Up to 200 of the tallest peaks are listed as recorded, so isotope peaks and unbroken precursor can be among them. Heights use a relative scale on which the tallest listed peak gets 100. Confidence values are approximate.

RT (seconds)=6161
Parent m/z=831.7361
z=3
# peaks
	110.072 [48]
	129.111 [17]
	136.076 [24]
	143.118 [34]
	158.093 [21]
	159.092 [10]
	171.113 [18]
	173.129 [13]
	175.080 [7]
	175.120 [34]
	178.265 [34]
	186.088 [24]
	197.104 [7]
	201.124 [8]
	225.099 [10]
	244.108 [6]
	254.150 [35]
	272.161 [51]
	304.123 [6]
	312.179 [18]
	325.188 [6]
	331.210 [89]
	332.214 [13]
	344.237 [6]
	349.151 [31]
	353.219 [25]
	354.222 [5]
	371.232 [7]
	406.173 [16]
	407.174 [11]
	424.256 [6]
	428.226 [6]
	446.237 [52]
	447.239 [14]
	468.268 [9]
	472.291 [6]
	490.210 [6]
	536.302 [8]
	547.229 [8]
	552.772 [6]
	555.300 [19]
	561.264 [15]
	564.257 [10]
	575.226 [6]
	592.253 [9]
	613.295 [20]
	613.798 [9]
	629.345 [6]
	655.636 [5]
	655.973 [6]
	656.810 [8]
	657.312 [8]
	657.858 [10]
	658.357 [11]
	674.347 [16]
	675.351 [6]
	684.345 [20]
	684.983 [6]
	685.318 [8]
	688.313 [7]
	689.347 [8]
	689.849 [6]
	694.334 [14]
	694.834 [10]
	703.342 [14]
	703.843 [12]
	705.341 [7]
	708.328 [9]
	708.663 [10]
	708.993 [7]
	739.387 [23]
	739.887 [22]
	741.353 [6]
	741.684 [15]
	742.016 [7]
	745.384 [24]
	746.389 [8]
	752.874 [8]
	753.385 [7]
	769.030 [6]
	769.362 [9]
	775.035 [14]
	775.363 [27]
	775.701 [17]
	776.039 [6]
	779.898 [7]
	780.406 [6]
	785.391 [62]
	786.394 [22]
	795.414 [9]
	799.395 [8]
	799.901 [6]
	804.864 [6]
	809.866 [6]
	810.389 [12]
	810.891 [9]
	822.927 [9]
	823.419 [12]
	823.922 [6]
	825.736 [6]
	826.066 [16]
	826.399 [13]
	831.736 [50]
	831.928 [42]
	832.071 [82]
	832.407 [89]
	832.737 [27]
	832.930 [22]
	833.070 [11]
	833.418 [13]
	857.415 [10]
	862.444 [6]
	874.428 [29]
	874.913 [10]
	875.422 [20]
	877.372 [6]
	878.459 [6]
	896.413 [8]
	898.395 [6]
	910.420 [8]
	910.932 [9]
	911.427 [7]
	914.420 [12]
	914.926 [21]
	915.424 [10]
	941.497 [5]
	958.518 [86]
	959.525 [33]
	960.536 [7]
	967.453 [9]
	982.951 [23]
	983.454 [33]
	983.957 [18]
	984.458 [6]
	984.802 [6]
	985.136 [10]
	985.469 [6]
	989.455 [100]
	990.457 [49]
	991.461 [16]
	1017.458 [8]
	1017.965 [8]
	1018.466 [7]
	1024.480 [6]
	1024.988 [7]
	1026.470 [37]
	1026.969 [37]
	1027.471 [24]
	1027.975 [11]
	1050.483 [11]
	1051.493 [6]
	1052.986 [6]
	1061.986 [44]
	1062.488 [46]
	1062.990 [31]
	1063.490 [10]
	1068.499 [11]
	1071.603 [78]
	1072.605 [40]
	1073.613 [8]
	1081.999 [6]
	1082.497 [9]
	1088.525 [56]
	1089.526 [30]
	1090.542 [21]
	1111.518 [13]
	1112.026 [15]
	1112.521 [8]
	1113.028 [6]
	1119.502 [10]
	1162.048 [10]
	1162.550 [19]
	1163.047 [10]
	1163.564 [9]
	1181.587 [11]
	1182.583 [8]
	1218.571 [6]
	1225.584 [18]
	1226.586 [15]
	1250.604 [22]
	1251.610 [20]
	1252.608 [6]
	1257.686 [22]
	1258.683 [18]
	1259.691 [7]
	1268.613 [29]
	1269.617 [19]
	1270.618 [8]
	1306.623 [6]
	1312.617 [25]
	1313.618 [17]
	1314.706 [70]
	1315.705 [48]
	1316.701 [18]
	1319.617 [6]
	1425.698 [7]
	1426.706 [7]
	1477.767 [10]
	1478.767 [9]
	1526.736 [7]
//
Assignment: GITVASHDDATLSHVDEAIDN[Deamidated]GVR
P(correct): 99%
PTMs: deamidation on N21
Precursor mass error: +3.4 ppm
Matched intensity: 62%
Source protein: Phosphonate metabolism protein (phnM1, Q2KDV6)
Position in protein: 225-248
Taxon: Rhizobium etli
Observed mass: 2492.186 Da
Assigned peaks: 110.072 immonium H, 143.118 a2+, 158.093 y1-NH3+, 171.113 b2+, 173.129 internal TV-CO, 175.120 y1+, 197.104 internal SH-CO, 201.124 internal TV, 225.099 internal SH, 254.150 b3-H2O+, 272.161 b3+, 331.210 y3+, 332.214 y3+ isotope, 353.219 b4-H2O+, 354.222 b4-H2O+ isotope, 371.232 b4+, 424.256 b5-H2O+, 428.226 y4-H2O+, 446.237 y4+, 447.239 y4+ isotope, 561.264 y5+, 613.295 y11++, 613.798 y11++ isotope, 656.810 y12++, 657.312 y12++ isotope, 674.347 y6+, 675.351 y6+ isotope, 694.334 b14-H2O++, 694.834 b14-H2O++ isotope, 703.342 b14++, 703.843 b14++ isotope, 741.353 y21+++, 741.684 y21+++ isotope, 742.016 y21+++ 2nd isotope, 745.384 y7+, 746.389 y7+ isotope, 752.874 b15++, 775.035 y22+++, 775.363 y22+++ isotope, 775.701 y22+++ 2nd isotope, 776.039 y22+++ 3rd isotope, 799.395 y15++, 799.901 y15++ isotope, 810.389 b16++, 810.891 b16++ isotope, 825.736 p-H2O+++, 826.066 p-NH3+++, 826.399 p-NH3+++ isotope, 831.736 p+++, 832.071 p+++ isotope, 832.407 p+++ 2nd isotope, 832.737 p+++ 3rd isotope, 874.428 y8+, 874.913 b17++, 875.422 b17++ isotope, 896.413 b9+, 910.420 b18++, 914.420 y17++, 914.926 y17++ isotope, 915.424 y17++ 2nd isotope, 967.453 b10+, 982.951 y18++, 983.454 y18++ isotope, 983.957 y18++ 2nd isotope, 984.458 y18++ 3rd isotope, 989.455 y9+, 990.457 y9+ isotope, 991.461 y9+ 2nd isotope, 1017.458 y19-H2O++, 1017.965 y19-H2O++ isotope, 1018.466 y19-H2O++ 2nd isotope, 1024.480 b20++, 1024.988 b20++ isotope, 1026.470 y19++, 1026.969 y19++ isotope, 1027.471 y19++ 2nd isotope, 1027.975 y19++ 3rd isotope, 1050.483 b11-H2O+, 1051.493 b11-H2O+ isotope, 1052.986 y20-H2O++, 1061.986 y20++, 1062.488 y20++ isotope, 1062.990 y20++ 2nd isotope, 1063.490 y20++ 3rd isotope, 1068.499 b11+, 1081.999 b21++, 1082.497 b21++ isotope, 1088.525 y10+, 1089.526 y10+ isotope, 1111.518 y21++, 1112.026 y21++ isotope, 1112.521 y21++ 2nd isotope, 1113.028 y21++ 3rd isotope, 1162.048 y22++, 1162.550 y22++ isotope, 1163.047 y22++ 2nd isotope, 1181.587 b12+, 1182.583 b12+ isotope, 1225.584 y11+, 1226.586 y11+ isotope, 1250.604 b13-H2O+, 1251.610 b13-H2O+ isotope, 1252.608 b13-H2O+ 2nd isotope, 1268.613 b13+, 1269.617 b13+ isotope, 1270.618 b13+ 2nd isotope, 1312.617 y12+, 1313.618 y12+ isotope, 1425.698 y13+, 1426.706 y13+ isotope, 1526.736 y14+

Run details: Taxonomy: Rhizobium etli CFN 42. For digestion, trypsin was used. Measured on LTQ (HCD).